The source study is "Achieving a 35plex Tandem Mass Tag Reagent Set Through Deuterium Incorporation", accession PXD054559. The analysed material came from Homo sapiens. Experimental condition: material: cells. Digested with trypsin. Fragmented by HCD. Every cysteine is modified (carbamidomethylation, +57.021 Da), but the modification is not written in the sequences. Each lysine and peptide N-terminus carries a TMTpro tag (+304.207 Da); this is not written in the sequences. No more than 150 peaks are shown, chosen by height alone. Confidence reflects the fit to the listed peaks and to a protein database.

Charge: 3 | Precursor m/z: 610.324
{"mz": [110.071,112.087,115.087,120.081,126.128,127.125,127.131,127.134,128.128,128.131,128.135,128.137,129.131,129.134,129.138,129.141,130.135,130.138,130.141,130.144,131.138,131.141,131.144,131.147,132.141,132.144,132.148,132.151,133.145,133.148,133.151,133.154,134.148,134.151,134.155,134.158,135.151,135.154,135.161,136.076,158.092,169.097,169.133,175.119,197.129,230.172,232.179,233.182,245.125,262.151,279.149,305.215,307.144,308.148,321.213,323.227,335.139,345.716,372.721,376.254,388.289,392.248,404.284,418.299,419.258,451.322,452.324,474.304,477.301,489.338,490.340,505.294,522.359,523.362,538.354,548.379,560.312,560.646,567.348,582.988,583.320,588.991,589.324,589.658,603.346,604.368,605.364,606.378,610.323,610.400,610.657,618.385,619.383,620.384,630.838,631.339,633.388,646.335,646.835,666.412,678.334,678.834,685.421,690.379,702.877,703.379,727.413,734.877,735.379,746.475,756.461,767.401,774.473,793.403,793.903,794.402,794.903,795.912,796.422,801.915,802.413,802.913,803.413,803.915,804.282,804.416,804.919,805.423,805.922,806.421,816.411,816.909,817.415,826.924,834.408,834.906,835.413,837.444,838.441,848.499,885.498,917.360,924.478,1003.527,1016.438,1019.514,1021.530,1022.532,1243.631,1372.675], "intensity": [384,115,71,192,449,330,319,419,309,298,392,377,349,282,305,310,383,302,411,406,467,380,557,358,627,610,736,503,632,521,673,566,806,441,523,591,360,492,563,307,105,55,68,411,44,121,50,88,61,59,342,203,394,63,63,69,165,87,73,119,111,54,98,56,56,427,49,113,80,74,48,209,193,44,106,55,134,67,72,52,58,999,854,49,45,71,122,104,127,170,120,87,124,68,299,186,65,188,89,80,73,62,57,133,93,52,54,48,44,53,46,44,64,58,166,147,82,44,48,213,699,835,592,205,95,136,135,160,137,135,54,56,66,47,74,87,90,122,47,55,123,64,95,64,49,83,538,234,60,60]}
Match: AEM(ox)RPSFSELVSR
Confidence: firm
Modified residues: oxidation on M3
Monoisotopic mass: 1827.9474 Da
Share of listed intensity explained: 66%
Cleavages seen: 11 of 12
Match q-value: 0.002
From protein: Hepatocyte growth factor receptor (MET, P08581)
Location: 1324-1336
Species: Homo sapiens
Neutral mass: 1827.950 Da
Order not shown by the fragments: M3-R4
Annotated peaks:
ion	m/z
R-17 immonium	112.087
F immonium	120.081
tag reporter	126.128
tag reporter	127.125
tag reporter	127.131
tag reporter	127.134
tag reporter	128.128
tag reporter	128.131
tag reporter	128.135
tag reporter	128.137
tag reporter	129.131
tag reporter	129.134
tag reporter	129.138
tag reporter	129.141
tag reporter	130.135
tag reporter	130.138
tag reporter	130.141
tag reporter	130.144
tag reporter	131.138
tag reporter	131.141
tag reporter	131.144
tag reporter	131.147
tag reporter	132.141
tag reporter	132.144
tag reporter	132.148
tag reporter	132.151
tag reporter	133.145
tag reporter	133.148
tag reporter	133.151
tag reporter	133.154
tag reporter	134.148
tag reporter	134.151
tag reporter	134.155
tag reporter	134.158
tag reporter	135.151
tag reporter	135.154
tag reporter	135.161
y1-17	158.092
y1	175.119
y2-17	245.125
y2	262.151
intact tag	305.215
b1	376.254
y4	474.304
a2	477.301
b2	505.294
prec-64^3+	588.991
prec-64^3+ M+1	589.324
prec-64^3+ M+2	589.658
y5	603.346
prec^3+	610.323
prec^3+ M+1	610.657
b9^2+	678.334
b9^2+ M+1	678.834
y6	690.379
b10^2+	734.877
b10^2+ M+1	735.379
y7	837.444
y7 M+1	838.441
y8	924.478
y9-18	1003.527
y9	1021.530
y9 M+1	1022.532